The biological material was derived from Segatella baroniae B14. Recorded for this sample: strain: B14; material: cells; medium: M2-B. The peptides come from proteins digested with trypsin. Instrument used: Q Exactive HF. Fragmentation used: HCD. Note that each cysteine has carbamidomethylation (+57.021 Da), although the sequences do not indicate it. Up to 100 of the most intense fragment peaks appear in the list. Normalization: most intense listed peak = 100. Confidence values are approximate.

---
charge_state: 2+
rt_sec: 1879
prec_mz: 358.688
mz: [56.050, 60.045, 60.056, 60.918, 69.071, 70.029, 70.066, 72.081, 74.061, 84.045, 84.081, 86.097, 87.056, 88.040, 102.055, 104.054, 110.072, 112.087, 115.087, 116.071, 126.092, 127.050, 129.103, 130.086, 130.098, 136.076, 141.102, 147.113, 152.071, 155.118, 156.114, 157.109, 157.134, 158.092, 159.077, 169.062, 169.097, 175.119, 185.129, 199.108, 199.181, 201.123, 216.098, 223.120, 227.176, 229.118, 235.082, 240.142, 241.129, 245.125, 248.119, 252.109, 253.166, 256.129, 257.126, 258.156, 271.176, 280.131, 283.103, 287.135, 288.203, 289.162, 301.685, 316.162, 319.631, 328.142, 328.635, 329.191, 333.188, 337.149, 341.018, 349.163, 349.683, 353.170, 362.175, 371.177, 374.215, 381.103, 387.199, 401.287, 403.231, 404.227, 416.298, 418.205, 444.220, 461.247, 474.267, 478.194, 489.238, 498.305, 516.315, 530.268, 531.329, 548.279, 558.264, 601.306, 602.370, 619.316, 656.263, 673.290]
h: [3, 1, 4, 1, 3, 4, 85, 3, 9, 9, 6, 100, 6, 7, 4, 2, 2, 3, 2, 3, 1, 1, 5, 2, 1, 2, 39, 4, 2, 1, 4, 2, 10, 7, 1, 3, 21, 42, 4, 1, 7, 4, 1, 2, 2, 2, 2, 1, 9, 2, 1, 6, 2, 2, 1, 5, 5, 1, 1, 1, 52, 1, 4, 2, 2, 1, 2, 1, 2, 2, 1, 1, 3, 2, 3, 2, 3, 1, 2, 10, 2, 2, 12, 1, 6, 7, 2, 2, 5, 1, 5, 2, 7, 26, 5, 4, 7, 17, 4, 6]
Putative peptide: PASGAASR, 0.99
Elemental formula: C28H49N11O11
Calculated monoisotopic mass: 715.3613 Da
Bond coverage: 6 of 7
Source protein: DUF4301 domain-containing protein (PBR_1929, D8DWA1)
Protein's organism: Segatella baroniae
Measured neutral mass: 715.361 Da
Termini: one end was not made by the enzyme
Order not fixed by the main ion series: A6-S7
Peaks accounted for: 70.066 = P immonium | 175.119 = y(1) | 141.102 = a(2) | 548.279 = y(6) | 169.097 = b(2) | 619.316 = y(7) | 461.247 = y(5) | 158.092 = y(1)-NH3 | 444.220 = y(5)-NH3 | 601.306 = y(7)-H2O | 112.087 = R-NH3 immonium | 349.683 = parent-H2O++ | 387.199 = y(4)-NH3 | 256.129 = b(3) | 245.125 = y(2)-NH3 | 157.109 = y(1)-H2O | 404.227 = y(4) | 530.268 = y(6)-H2O | 333.188 = y(3) | 316.162 = y(3)-NH3 | 287.135 = ASGA internal | 216.098 = ASG internal | 60.045 = S immonium